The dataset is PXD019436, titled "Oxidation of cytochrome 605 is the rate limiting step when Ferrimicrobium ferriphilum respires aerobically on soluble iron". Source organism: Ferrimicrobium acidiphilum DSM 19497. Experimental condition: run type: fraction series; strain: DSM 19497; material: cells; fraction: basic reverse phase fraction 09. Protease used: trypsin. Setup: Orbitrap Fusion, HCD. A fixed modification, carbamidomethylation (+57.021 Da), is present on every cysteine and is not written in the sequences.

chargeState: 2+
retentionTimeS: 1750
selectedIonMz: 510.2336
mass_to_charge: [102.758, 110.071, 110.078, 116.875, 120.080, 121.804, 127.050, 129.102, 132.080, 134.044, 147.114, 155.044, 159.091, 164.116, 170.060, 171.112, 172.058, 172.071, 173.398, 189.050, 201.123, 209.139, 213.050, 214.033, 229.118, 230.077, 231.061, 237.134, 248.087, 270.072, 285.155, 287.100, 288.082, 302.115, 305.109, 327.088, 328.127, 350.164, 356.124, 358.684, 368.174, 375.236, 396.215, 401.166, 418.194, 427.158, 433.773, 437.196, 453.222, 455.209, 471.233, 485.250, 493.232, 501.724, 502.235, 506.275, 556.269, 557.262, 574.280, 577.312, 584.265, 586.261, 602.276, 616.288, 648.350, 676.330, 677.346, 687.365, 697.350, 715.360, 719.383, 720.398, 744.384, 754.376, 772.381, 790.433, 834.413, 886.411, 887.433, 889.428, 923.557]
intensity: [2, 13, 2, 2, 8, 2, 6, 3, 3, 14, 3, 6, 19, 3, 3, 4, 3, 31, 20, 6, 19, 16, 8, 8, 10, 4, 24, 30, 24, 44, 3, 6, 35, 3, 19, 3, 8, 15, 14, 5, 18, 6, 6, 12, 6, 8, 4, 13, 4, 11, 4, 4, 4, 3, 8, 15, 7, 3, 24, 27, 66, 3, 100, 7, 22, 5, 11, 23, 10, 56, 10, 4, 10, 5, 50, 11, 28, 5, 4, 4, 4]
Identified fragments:
m/z 134.044: y1
m/z 248.087: y2
m/z 305.109: y3
m/z 418.194: y4
m/z 237.134: b2
m/z 368.174: b3
m/z 455.209: b4
m/z 602.276: b5
m/z 715.360: b6
m/z 772.381: b7
m/z 230.077: y2-H2O
m/z 231.061: y2-NH3
m/z 287.100: y3-H2O
m/z 288.082: y3-NH3
m/z 401.166: y4-NH3
m/z 350.164: b3-H2O
m/z 437.196: b4-H2O
m/z 584.265: b5-H2O
m/z 697.350: b6-H2O
m/z 754.376: b7-H2O
m/z 209.139: a2
m/z 574.280: a5
m/z 687.365: a6
m/z 744.384: a7
m/z 501.724: precursor-NH3++
m/z 171.112: internal IG
m/z 172.071: internal GN
m/z 285.155: internal IGN
m/z 110.071: Imm-H
m/z 120.080: Imm-F
ID: HVMSFIGND, confident
Molecular formula: C44H66N12O14S
Error: -1.5 ppm
Bonds covered: 7 of 8
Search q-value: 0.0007
Measured neutral mass: 1018.453 Da
Order taken from the database: H1-V2